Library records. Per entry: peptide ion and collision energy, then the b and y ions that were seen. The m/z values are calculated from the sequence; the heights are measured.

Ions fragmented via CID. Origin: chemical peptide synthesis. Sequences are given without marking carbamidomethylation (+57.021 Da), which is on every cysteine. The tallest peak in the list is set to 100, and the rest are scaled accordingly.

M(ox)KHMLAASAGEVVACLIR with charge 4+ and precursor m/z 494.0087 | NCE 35
peak_mz 175.119 I 6 label y1 | peak_mz 182.084 I 1 label b4(3+)
peak_mz 201.147 I 1 label y3(2+) | peak_mz 207.102 I 1 label b3(2+)
peak_mz 219.779 I 1 label b5(3+) | peak_mz 243.458 I 1 label b6(3+)
peak_mz 267.137 I 1 label b7(3+) | peak_mz 276.138 I 1 label b2
peak_mz 281.163 I 5 label y4(2+) | peak_mz 288.203 I 19 label y2
peak_mz 296.147 I 1 label b8(3+) | peak_mz 316.681 I 18 label y5(2+)
peak_mz 319.826 I 1 label b9(3+) | peak_mz 329.164 I 1 label b5(2+)
peak_mz 364.683 I 2 label b6(2+) | peak_mz 366.215 I 22 label y6(2+)
peak_mz 381.848 I 4 label b11(3+) | peak_mz 400.201 I 1 label b7(2+)
peak_mz 401.287 I 9 label y3 | peak_mz 413.197 I 1 label b3
peak_mz 414.870 I 25 label b12(3+) | peak_mz 415.749 I 14 label y7(2+)
peak_mz 443.717 I 2 label b8(2+) | peak_mz 447.893 I 100 label b13(3+)
peak_mz 471.572 I 57 label b14(3+) | peak_mz 479.236 I 3 label b9(2+)
peak_mz 480.271 I 15 label y8(2+) | peak_mz 507.747 I 2 label b10(2+)
peak_mz 508.781 I 1 label y9(2+) | peak_mz 524.916 I 10 label b15(3+)
peak_mz 544.237 I 1 label b4 | peak_mz 544.300 I 1 label y10(2+)
peak_mz 561.318 I 28 label y4 | peak_mz 562.611 I 32 label b16(3+)
peak_mz 566.632 I 3 label y16(3+) | peak_mz 572.268 I 48 label b11(2+)
peak_mz 609.331 I 1 label y17(3+) | peak_mz 621.802 I 89 label b12(2+)
peak_mz 623.335 I 4 label y12(2+) | peak_mz 632.355 I 46 label y5
peak_mz 657.321 I 1 label b5 | peak_mz 658.853 I 1 label y13(2+)
peak_mz 671.336 I 31 label b13(2+) | peak_mz 706.855 I 7 label b14(2+)
peak_mz 715.395 I 1 label y14(2+) | peak_mz 728.358 I 1 label b6
peak_mz 731.423 I 13 label y6 | peak_mz 786.870 I 10 label b15(2+)
peak_mz 830.492 I 1 label y7 | peak_mz 843.412 I 10 label b16(2+)
peak_mz 849.445 I 1 label y16(2+) | peak_mz 886.427 I 1 label b8
peak_mz 913.492 I 1 label y17(2+)

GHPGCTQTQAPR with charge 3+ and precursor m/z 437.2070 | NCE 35
peak_mz 172.108 I 1 label y3(2+) | peak_mz 175.085 I 1 label b4(2+)
peak_mz 175.119 I 1 label y1 | peak_mz 195.088 I 54 label b2
peak_mz 236.137 I 4 label y4(2+) | peak_mz 255.100 I 1 label b5(2+)
peak_mz 272.172 I 15 label y2 | peak_mz 286.661 I 27 label y5(2+)
peak_mz 292.140 I 2 label b3 | peak_mz 305.624 I 8 label b6(2+)
peak_mz 343.209 I 42 label y3 | peak_mz 349.162 I 1 label b4
peak_mz 350.690 I 5 label y6(2+) | peak_mz 369.653 I 100 label b7(2+)
peak_mz 401.214 I 19 label y7(2+) | peak_mz 420.177 I 67 label b8(2+)
peak_mz 471.267 I 51 label y4 | peak_mz 481.230 I 1 label y8(2+)
peak_mz 484.206 I 36 label b9(2+) | peak_mz 509.193 I 6 label b5
peak_mz 519.725 I 15 label b10(2+) | peak_mz 558.267 I 20 label y10(2+)
peak_mz 568.251 I 2 label b11(2+) | peak_mz 572.315 I 69 label y5
peak_mz 610.240 I 4 label b6 | peak_mz 700.374 I 2 label y6
peak_mz 738.299 I 13 label b7 | peak_mz 801.421 I 1 label y7
peak_mz 839.346 I 3 label b8 | peak_mz 961.452 I 1 label y8
peak_mz 1038.442 I 1 label b10 | peak_mz 1115.526 I 1 label y10

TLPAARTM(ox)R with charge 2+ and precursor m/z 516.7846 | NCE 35
peak_mz 175.119 I 12 label y1 | peak_mz 215.139 I 7 label b2
peak_mz 290.155 I 1 label y4(2+) | peak_mz 305.687 I 1 label b6(2+)
peak_mz 312.192 I 2 label b3 | peak_mz 322.154 I 1 label y2
peak_mz 325.674 I 3 label y5(2+) | peak_mz 356.211 I 2 label b7(2+)
peak_mz 361.192 I 1 label y6(2+) | peak_mz 383.229 I 1 label b4
peak_mz 409.719 I 100 label y7(2+) | peak_mz 423.202 I 5 label y3
peak_mz 429.729 I 2 label b8(2+) | peak_mz 454.266 I 3 label b5
peak_mz 466.261 I 9 label y8(2+) | peak_mz 579.303 I 3 label y4
peak_mz 610.367 I 7 label b6 | peak_mz 650.340 I 4 label y5
peak_mz 711.415 I 2 label b7 | peak_mz 721.377 I 2 label y6
peak_mz 818.430 I 15 label y7 | peak_mz 858.450 I 17 label b8

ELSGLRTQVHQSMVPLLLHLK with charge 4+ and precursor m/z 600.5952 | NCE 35
peak_mz 170.785 I 1 label y4(3+) | peak_mz 199.132 I 1 label y3(2+)
peak_mz 243.134 I 2 label b2 | peak_mz 246.174 I 1 label y6(3+)
peak_mz 255.674 I 1 label y4(2+) | peak_mz 260.197 I 4 label y2
peak_mz 278.525 I 1 label y7(3+) | peak_mz 311.548 I 1 label y8(3+)
peak_mz 312.216 I 4 label y5(2+) | peak_mz 330.166 I 1 label b3
peak_mz 355.228 I 1 label y9(3+) | peak_mz 374.540 I 1 label b10(3+)
peak_mz 379.214 I 1 label b7(2+) | peak_mz 384.239 I 1 label y10(3+)
peak_mz 387.187 I 1 label b4 | peak_mz 397.256 I 8 label y3
peak_mz 417.226 I 100 label b11(3+) | peak_mz 417.284 I 100 label y7(2+)
peak_mz 426.925 I 1 label y11(3+) | peak_mz 443.243 I 1 label b8(2+)
peak_mz 446.237 I 2 label b12(3+) | peak_mz 466.818 I 3 label y8(2+)
peak_mz 489.917 I 4 label b13(3+) | peak_mz 500.271 I 2 label b5
peak_mz 505.634 I 1 label y13(3+) | peak_mz 510.340 I 27 label y4
peak_mz 522.940 I 5 label b14(3+) | peak_mz 532.338 I 1 label y9(2+)
peak_mz 548.320 I 1 label y14(3+) | peak_mz 555.291 I 15 label b15(3+)
peak_mz 561.307 I 3 label b10(2+) | peak_mz 575.854 I 2 label y10(2+)
peak_mz 582.003 I 22 label y15(3+) | peak_mz 592.986 I 1 label b16(3+)
peak_mz 623.424 I 41 label y5 | peak_mz 625.336 I 3 label b11(2+)
peak_mz 639.884 I 3 label y11(2+) | peak_mz 656.373 I 1 label b6
peak_mz 668.852 I 4 label b12(2+) | peak_mz 690.738 I 8 label y18(3+)
peak_mz 708.413 I 11 label y12(2+) | peak_mz 714.061 I 6 label b19(3+)
peak_mz 719.749 I 47 label y19(3+) | peak_mz 734.372 I 25 label b13(2+)
peak_mz 736.508 I 19 label y6 | peak_mz 751.756 I 8 label b20(3+)
peak_mz 757.947 I 5 label y13(2+) | peak_mz 783.906 I 74 label b14(2+)
peak_mz 832.433 I 2 label b15(2+) | peak_mz 833.561 I 52 label y7
peak_mz 872.501 I 1 label y15(2+) | peak_mz 885.479 I 1 label b8
peak_mz 888.975 I 16 label b16(2+) | peak_mz 932.629 I 2 label y8
peak_mz 945.517 I 3 label b17(2+) | peak_mz 950.551 I 1 label y16(2+)
peak_mz 984.547 I 1 label b9 | peak_mz 1002.059 I 1 label b18(2+)
peak_mz 1007.093 I 1 label y17(2+) | peak_mz 1035.604 I 1 label y18(2+)
peak_mz 1063.670 I 1 label y9 | peak_mz 1121.606 I 1 label b10
peak_mz 1135.662 I 1 label y20(2+) | peak_mz 1150.702 I 1 label y10
peak_mz 1514.888 I 1 label y13

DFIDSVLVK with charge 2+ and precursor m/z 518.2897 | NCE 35
peak_mz 147.113 I 1 label y1 | peak_mz 246.181 I 4 label y2
peak_mz 263.103 I 43 label b2 | peak_mz 273.186 I 1 label y5(2+)
peak_mz 359.265 I 4 label y3 | peak_mz 376.187 I 18 label b3
peak_mz 387.242 I 4 label y7(2+) | peak_mz 458.334 I 3 label y4
peak_mz 460.776 I 3 label y8(2+) | peak_mz 491.214 I 5 label b4
peak_mz 545.366 I 8 label y5 | peak_mz 578.246 I 1 label b5
peak_mz 660.393 I 69 label y6 | peak_mz 677.314 I 2 label b6
peak_mz 773.477 I 100 label y7 | peak_mz 790.398 I 4 label b7
peak_mz 889.467 I 9 label b8 | peak_mz 920.545 I 1 label y8

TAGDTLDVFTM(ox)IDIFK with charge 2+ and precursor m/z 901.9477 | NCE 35
peak_mz 294.181 I 8 label y2 | peak_mz 345.140 I 5 label b4
peak_mz 407.265 I 6 label y3 | peak_mz 446.188 I 4 label b5
peak_mz 522.292 I 18 label y4 | peak_mz 559.272 I 10 label b6
peak_mz 565.302 I 2 label y9(2+) | peak_mz 635.376 I 14 label y5
peak_mz 674.299 I 13 label b7 | peak_mz 679.357 I 2 label y11(2+)
peak_mz 773.368 I 22 label b8 | peak_mz 782.412 I 16 label y6
peak_mz 787.395 I 3 label y13(2+) | peak_mz 815.905 I 6 label y14(2+)
peak_mz 851.424 I 3 label y15(2+) | peak_mz 883.459 I 63 label y7
peak_mz 920.436 I 7 label b9 | peak_mz 1021.484 I 4 label b10
peak_mz 1030.528 I 100 label y8 | peak_mz 1129.596 I 32 label y9
peak_mz 1168.519 I 3 label b11 | peak_mz 1244.623 I 59 label y10
peak_mz 1281.603 I 7 label b12 | peak_mz 1357.707 I 16 label y11
peak_mz 1396.630 I 6 label b13 | peak_mz 1458.755 I 8 label y12
peak_mz 1509.714 I 11 label b14 | peak_mz 1573.782 I 1 label y13
peak_mz 1630.803 I 3 label y14 | peak_mz 1656.783 I 4 label b15
peak_mz 1701.840 I 1 label y15

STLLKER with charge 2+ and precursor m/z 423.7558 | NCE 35
peak_mz 175.119 I 13 label y1 | peak_mz 189.087 I 12 label b2
peak_mz 272.179 I 1 label b5(2+) | peak_mz 273.174 I 3 label y4(2+)
peak_mz 302.171 I 16 label b3 | peak_mz 304.162 I 18 label y2
peak_mz 329.716 I 83 label y5(2+) | peak_mz 336.700 I 1 label b6(2+)
peak_mz 380.240 I 23 label y6(2+) | peak_mz 415.255 I 100 label b4
peak_mz 432.257 I 54 label y3 | peak_mz 543.350 I 2 label b5
peak_mz 545.341 I 73 label y4 | peak_mz 658.425 I 49 label y5
peak_mz 672.393 I 9 label b6 | peak_mz 759.472 I 1 label y6

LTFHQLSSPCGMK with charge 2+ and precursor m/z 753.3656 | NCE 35
peak_mz 215.139 I 1 label b2 | peak_mz 278.153 I 1 label y2
peak_mz 335.175 I 2 label y3 | peak_mz 340.149 I 2 label y6(2+)
peak_mz 362.207 I 2 label b3 | peak_mz 414.224 I 3 label b7(2+)
peak_mz 440.207 I 2 label y8(2+) | peak_mz 495.205 I 5 label y4
peak_mz 499.266 I 12 label b4 | peak_mz 504.236 I 2 label y9(2+)
peak_mz 506.267 I 1 label b9(2+) | peak_mz 572.766 I 34 label y10(2+)
peak_mz 586.282 I 2 label b10(2+) | peak_mz 592.258 I 28 label y5
peak_mz 614.793 I 4 label b11(2+) | peak_mz 627.325 I 19 label b5
peak_mz 646.300 I 37 label y11(2+) | peak_mz 679.290 I 24 label y6
peak_mz 680.313 I 12 label b12(2+) | peak_mz 696.824 I 100 label y12(2+)
peak_mz 740.409 I 19 label b6 | peak_mz 766.322 I 32 label y7
peak_mz 827.441 I 7 label b7 | peak_mz 879.406 I 47 label y8
peak_mz 914.473 I 9 label b8 | peak_mz 1007.465 I 33 label y9
peak_mz 1011.526 I 1 label b9 | peak_mz 1144.524 I 11 label y10
peak_mz 1171.556 I 3 label b10 | peak_mz 1228.578 I 3 label b11
peak_mz 1291.592 I 2 label y11 | peak_mz 1359.618 I 7 label b12
peak_mz 1392.640 I 1 label y12

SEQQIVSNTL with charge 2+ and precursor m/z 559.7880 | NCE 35
peak_mz 217.082 I 1 label b2 | peak_mz 233.150 I 2 label y2
peak_mz 345.140 I 1 label b3 | peak_mz 347.193 I 2 label y3
peak_mz 434.225 I 51 label y4 | peak_mz 473.199 I 2 label b4
peak_mz 533.293 I 19 label y5 | peak_mz 586.283 I 22 label b5
peak_mz 646.377 I 2 label y6 | peak_mz 685.352 I 100 label b6
peak_mz 772.384 I 2 label b7 | peak_mz 774.436 I 1 label y7
peak_mz 886.427 I 1 label b8 | peak_mz 902.494 I 1 label y8
peak_mz 987.474 I 2 label b9

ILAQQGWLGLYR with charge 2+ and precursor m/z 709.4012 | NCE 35
peak_mz 227.175 I 10 label b2 | peak_mz 298.213 I 5 label b3
peak_mz 338.182 I 29 label y2 | peak_mz 404.229 I 1 label y6(2+)
peak_mz 426.271 I 9 label b4 | peak_mz 451.266 I 12 label y3
peak_mz 496.769 I 3 label y8(2+) | peak_mz 508.288 I 82 label y4
peak_mz 554.330 I 24 label b5 | peak_mz 560.799 I 14 label y9(2+)
peak_mz 596.317 I 75 label y10(2+) | peak_mz 611.351 I 8 label b6
peak_mz 621.372 I 49 label y5 | peak_mz 652.859 I 17 label y11(2+)
peak_mz 797.430 I 22 label b7 | peak_mz 807.451 I 22 label y6
peak_mz 864.473 I 100 label y7 | peak_mz 910.515 I 35 label b8
peak_mz 967.536 I 8 label b9 | peak_mz 992.531 I 71 label y8
peak_mz 1080.620 I 24 label b10 | peak_mz 1120.590 I 19 label y9
peak_mz 1191.627 I 41 label y10 | peak_mz 1243.683 I 12 label b11
peak_mz 1304.711 I 1 label y11